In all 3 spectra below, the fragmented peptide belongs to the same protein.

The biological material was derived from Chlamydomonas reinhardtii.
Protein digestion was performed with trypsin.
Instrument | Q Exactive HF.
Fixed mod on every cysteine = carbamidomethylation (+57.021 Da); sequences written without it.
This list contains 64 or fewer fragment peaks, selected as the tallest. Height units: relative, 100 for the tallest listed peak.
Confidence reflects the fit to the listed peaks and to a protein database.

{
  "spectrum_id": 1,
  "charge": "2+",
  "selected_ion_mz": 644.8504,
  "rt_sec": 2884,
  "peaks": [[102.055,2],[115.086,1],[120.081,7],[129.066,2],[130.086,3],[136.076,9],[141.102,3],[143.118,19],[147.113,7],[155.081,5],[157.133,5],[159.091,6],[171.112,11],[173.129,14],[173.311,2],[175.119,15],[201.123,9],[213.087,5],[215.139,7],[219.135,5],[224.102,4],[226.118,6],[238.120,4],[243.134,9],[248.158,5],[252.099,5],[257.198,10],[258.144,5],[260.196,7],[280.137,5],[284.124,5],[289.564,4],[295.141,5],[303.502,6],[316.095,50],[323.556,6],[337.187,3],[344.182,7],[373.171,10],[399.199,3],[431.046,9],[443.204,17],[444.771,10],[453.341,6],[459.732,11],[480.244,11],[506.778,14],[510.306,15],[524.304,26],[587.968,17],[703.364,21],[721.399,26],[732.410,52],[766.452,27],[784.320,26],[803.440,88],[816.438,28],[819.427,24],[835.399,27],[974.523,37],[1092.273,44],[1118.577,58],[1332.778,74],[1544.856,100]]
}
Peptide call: GLSDLAAHYLTK (confident)
Labelled peaks:
  130.086 y1-17
  136.076 immonium Y
  143.118 a2
  147.113 y1
  171.112 b2
  248.158 y2
  258.144 b3
  280.137 internal-AAH
  373.171 b4
  443.204 internal-AAHY
  524.304 y4
  732.410 y6
  803.440 y7
  1118.577 y10

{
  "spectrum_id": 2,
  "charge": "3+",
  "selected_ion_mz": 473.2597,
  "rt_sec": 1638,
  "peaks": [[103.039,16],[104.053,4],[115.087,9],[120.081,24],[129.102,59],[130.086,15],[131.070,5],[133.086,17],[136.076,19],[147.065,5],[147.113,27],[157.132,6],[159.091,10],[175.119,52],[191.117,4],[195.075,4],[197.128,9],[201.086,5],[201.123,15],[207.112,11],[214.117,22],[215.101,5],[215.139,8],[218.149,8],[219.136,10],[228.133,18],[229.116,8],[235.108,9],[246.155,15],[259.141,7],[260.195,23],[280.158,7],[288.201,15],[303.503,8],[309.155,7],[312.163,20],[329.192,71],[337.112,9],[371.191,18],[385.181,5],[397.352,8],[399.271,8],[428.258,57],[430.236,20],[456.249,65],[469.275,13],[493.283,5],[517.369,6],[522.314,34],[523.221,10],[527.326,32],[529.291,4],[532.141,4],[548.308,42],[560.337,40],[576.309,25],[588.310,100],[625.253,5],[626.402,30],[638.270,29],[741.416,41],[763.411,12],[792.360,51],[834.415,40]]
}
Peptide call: GVMFNKDVVVPGR (confident)
Labelled peaks:
  104.053 immonium M
  120.081 immonium F
  129.102 a2
  175.119 y1
  312.163 y3-17
  329.192 y3
  428.258 y4
  527.326 y5
  626.402 y6
  741.416 y7
  792.360 b7

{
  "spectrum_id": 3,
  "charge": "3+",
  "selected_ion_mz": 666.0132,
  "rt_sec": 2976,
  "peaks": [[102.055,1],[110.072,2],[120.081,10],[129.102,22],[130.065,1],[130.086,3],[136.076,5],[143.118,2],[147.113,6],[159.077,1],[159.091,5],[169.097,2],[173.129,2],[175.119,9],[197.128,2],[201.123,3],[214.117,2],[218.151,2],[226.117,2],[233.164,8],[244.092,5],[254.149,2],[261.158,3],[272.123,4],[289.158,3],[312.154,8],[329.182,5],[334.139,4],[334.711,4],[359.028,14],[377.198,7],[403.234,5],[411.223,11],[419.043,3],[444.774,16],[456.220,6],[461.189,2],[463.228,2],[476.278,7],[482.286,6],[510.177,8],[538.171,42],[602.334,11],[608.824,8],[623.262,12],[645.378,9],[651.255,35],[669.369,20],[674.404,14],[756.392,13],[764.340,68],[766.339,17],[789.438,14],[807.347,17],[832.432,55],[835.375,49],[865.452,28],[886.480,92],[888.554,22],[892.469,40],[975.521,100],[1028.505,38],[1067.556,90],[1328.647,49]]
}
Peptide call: [Gln->pyro-Glu]-QCEHILAFKPDVVVTEK (confident)
Labelled peaks:
  102.055 immonium E
  110.072 immonium H
  120.081 immonium F
  129.102 y1-18
  130.086 y1-17
  147.113 y1
  312.154 internal-PDV
  377.198 y3
  411.223 internal-PDVV
  476.278 y4
  510.177 a4
  538.171 b4
  623.262 a5
  651.255 b5
  674.404 y6
  764.340 b6
  789.438 y7
  835.375 b7
  886.480 y8

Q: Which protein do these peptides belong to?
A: T-complex protein 1 subunit gamma (CHLRE_10g443250v5, A8II42).

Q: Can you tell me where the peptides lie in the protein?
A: GVMFNKDVVVPGR (215-227), QCEHILAFKPDVVVTEK (277-293), GLSDLAAHYLTK (294-305).

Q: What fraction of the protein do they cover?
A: 8% coverage, from 42 of 555 residues.